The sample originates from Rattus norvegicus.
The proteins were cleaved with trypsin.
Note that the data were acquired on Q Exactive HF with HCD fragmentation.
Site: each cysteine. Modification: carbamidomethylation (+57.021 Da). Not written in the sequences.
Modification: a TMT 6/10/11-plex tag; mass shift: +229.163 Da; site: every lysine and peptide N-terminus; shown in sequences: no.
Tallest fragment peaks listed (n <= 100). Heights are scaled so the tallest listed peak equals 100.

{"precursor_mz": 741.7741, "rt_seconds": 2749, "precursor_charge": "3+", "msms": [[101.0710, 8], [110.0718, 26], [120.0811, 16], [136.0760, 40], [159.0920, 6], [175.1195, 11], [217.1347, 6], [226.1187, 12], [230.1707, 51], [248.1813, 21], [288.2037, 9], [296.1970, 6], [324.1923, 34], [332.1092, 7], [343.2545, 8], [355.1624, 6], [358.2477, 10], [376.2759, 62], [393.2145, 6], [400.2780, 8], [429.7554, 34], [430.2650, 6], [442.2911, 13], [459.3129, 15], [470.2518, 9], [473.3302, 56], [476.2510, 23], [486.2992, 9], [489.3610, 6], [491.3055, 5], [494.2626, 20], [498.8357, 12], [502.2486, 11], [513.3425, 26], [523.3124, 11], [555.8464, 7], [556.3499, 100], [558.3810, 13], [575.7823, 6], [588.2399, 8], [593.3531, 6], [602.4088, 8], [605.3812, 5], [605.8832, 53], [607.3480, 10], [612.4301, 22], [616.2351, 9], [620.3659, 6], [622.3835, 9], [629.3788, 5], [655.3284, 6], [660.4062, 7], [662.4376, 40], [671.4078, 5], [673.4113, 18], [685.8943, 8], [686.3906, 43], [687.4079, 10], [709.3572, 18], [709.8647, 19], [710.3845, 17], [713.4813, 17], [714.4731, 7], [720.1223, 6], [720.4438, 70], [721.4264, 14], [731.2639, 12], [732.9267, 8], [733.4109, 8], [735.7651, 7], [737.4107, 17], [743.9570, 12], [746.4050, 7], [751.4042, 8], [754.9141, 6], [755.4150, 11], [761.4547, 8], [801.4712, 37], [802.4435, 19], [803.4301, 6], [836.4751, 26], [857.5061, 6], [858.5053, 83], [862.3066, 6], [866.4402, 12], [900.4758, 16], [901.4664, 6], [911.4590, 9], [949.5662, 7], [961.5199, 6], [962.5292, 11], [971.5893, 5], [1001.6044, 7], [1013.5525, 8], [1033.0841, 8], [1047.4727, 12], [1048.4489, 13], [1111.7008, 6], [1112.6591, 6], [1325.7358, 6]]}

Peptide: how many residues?
Residue count: 13.

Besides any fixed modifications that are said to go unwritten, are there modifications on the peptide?
Yes, modified as follows: oxidation on M12.

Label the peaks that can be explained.
101.0710 is immonium Q, 136.0760 is immonium Y, 230.1707 is intact tag, 358.2477 is b(2)++, 376.2759 is y(1), 442.2911 is b(4)++, 459.3129 is y(2)-CH4SO, 498.8357 is b(5)++, 523.3124 is y(2), 556.3499 is b(6)++, 558.3810 is y(3)-CH4SO, 605.8832 is b(7)++, 622.3835 is y(3), 673.4113 is y(4)-CH4SO, 720.4438 is p-CH4SO+++, 735.7651 is p-H2O+++, 737.4107 is y(4), 743.9570 is b(9)++, 746.4050 is y(11)-NH3++, 754.9141 is y(11)++, 801.4712 is b(10)++, 836.4751 is y(5)-CH4SO, 900.4758 is y(5), 1013.5525 is y(6), 1111.7008 is b(6)

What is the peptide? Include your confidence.
1) KQPALDVLYDVM(+15.99)K, 99%

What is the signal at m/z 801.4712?
m/z 801.4712 is labelled b(10)++, which refers to the first 10 residues (KQPALDVLYD), charge 2+.